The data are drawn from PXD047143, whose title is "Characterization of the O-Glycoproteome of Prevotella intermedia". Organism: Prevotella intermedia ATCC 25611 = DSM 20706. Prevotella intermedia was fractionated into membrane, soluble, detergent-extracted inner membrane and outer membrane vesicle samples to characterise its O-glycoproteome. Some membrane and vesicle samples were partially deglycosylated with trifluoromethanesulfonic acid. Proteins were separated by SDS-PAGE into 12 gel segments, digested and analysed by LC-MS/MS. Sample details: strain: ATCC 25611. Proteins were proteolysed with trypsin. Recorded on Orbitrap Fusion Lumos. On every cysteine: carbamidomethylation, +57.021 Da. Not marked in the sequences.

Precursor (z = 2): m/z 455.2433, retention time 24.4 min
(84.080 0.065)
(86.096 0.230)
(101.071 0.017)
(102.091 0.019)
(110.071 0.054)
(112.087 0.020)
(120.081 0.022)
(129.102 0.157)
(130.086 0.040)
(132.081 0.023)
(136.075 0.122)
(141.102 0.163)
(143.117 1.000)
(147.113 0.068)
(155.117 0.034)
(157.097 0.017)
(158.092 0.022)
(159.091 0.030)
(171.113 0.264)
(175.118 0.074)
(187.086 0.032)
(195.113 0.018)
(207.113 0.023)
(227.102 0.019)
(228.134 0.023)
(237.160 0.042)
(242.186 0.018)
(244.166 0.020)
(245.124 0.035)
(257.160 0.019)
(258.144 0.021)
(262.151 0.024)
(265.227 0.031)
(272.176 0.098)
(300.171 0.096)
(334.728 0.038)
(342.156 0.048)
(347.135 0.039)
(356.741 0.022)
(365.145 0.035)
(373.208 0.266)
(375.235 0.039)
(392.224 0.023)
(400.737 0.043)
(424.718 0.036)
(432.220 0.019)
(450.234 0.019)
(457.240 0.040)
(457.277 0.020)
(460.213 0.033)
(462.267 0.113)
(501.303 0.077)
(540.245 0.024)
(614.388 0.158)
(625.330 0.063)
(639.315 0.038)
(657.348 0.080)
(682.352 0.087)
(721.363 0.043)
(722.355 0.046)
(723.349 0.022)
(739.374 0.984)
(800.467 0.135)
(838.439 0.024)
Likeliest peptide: AVGGYSISR
Probability correct: 0.99
Close rivals: none in contention
Mods: none; Formula: C39H64N12O13; Intensity explained: 61%; Backbone bonds with an ion: 8 of 8; Neutral mass: 908.472 Da; Residues whose order the peaks leave open: none
Assignments:
(84.080 0.065) (?)
(86.096 0.230) (imm(L/I))
(101.071 0.017) (?)
(102.091 0.019) (?)
(110.071 0.054) (?)
(112.087 0.020) (imm(R-NH3))
(120.081 0.022) (?)
(129.102 0.157) (internal VG-CO)
(130.086 0.040) (?)
(132.081 0.023) (?)
(136.075 0.122) (imm(Y))
(141.102 0.163) (?)
(143.117 1.000) (a2)
(147.113 0.068) (?)
(155.117 0.034) (?)
(157.097 0.017) (internal VG)
(158.092 0.022) (y1-NH3)
(159.091 0.030) (?)
(171.113 0.264) (b2)
(175.118 0.074) (y1)
(187.086 0.032) (?)
(195.113 0.018) (?)
(207.113 0.023) (?)
(227.102 0.019) (?)
(228.134 0.023) (b3)
(237.160 0.042) (?)
(242.186 0.018) (?)
(244.166 0.020) (?)
(245.124 0.035) (y2-NH3)
(257.160 0.019) (?)
(258.144 0.021) (?)
(262.151 0.024) (y2)
(265.227 0.031) (?)
(272.176 0.098) (?)
(300.171 0.096) (?)
(334.728 0.038) (?)
(342.156 0.048) (?)
(347.135 0.039) (?)
(356.741 0.022) (?)
(365.145 0.035) (internal GGYS)
(373.208 0.266) (?)
(375.235 0.039) (y3)
(392.224 0.023) (?)
(400.737 0.043) (?)
(424.718 0.036) (?)
(432.220 0.019) (?)
(450.234 0.019) (?)
(457.240 0.040) (?)
(457.277 0.020) (?)
(460.213 0.033) (?)
(462.267 0.113) (y4)
(501.303 0.077) (?)
(540.245 0.024) (?)
(614.388 0.158) (?)
(625.330 0.063) (y5)
(639.315 0.038) (?)
(657.348 0.080) (?)
(682.352 0.087) (y6)
(721.363 0.043) (y7-H2O)
(722.355 0.046) (?)
(723.349 0.022) (?)
(739.374 0.984) (y7)
(800.467 0.135) (?)
(838.439 0.024) (y8)